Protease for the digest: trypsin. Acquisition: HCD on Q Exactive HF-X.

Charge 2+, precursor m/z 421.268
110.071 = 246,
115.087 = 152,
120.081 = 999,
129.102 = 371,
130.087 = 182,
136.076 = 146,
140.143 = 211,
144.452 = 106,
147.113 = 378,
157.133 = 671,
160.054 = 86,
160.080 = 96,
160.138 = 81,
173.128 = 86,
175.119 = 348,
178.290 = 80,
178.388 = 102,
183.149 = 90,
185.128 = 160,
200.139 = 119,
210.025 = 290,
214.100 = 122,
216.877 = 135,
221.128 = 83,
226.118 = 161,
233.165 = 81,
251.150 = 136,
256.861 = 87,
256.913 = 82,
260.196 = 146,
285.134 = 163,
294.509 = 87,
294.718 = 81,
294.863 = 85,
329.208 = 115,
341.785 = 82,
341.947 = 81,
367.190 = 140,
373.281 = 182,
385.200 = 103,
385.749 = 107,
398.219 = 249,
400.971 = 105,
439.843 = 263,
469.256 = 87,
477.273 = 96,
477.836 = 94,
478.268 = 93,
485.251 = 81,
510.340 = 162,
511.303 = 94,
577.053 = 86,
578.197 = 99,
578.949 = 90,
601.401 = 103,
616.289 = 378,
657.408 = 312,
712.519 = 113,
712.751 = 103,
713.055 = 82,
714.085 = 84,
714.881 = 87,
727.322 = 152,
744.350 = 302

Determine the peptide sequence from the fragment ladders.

Precursor at m/z 421.268 and 2+, hence neutral mass 840.521 Da.

y series, C-terminal end first, starting from the mass of water plus a proton (19.018):
y1 147.113: +128.095 = K
y2 260.196: +113.083 = L/I
y3 373.281: +113.085 = L/I
y4 510.340: +137.059 = H
y5 657.408: +147.068 = F
Step from the final y ion to the whole peptide (MH+): 184.12 = a gap that fits A + L/I (order open)

b fragments, read from the N-terminus, starting with one proton (1.007):
b2 185.128: +184.121 = a gap that fits A + L/I (order open)
b4 469.256: +284.128 = a gap that fits F + H (order open)
Remaining mass between the last b ion and MH+ - H2O: 354.26 = a gap of unknown composition

What the steps support is [184.121]FHLLK; they leave the rest open. L is written for L/I.

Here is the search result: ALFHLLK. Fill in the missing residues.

The gap of 184.121 is AL, calculated 184.121.
The whole peptide comes to 840.522 Da, against 840.521 measured.

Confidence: 99%
Annotation: {"120.08": "immonium F", "157.13": "a(2)", "147.11": "y(1)", "129.10": "y(1)-H2O", "657.41": "y(5)", "398.22": "internal-LFH", "110.07": "immonium H", "130.09": "y(1)-NH3", "373.28": "y(3)", "510.34": "y(4)", "185.13": "b(2)", "260.20": "y(2)", "329.21": "y(5)^2", "385.75": "y(6)^2", "511.30": "internal-LFHL", "469.26": "b(4)"}